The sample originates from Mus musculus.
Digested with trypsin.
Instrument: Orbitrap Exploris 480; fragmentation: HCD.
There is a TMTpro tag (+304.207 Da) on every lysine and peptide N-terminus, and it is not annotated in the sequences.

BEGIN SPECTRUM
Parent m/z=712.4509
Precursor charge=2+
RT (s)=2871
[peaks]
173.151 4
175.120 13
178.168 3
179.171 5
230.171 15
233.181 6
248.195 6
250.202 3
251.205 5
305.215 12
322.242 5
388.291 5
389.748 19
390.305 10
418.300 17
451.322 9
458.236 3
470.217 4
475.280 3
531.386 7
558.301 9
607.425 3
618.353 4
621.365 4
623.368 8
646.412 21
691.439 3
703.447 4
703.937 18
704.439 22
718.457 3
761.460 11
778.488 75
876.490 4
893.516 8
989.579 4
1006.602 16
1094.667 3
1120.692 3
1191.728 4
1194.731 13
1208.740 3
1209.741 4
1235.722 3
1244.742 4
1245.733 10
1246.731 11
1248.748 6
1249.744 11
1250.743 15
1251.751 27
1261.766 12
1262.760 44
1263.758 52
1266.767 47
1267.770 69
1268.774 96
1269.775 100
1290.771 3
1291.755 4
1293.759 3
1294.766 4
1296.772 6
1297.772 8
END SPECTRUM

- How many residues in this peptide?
  7 amino acid residues.

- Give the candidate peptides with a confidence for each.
  ILDGNKR [95%]

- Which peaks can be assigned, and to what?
  y1: 175.120
intact tag: 305.215
y4^2: 389.748
a1: 390.305
b1: 418.300
b2: 531.386
y2: 607.425
b3: 646.412
precursor-H2O^2: 703.447
precursor-NH3^2: 703.937
y3-NH3: 704.439
y4-NH3: 761.460
y4: 778.488
y5-NH3: 876.490
y5: 893.516
y6-NH3: 989.579
y6: 1006.602

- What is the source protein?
  Transportin-2 (Tnpo2, Q99LG2), residues 486 to 492.

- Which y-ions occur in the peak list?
  y1, y2, y4, y5 and y6.

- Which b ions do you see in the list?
  b1, b2 and b3.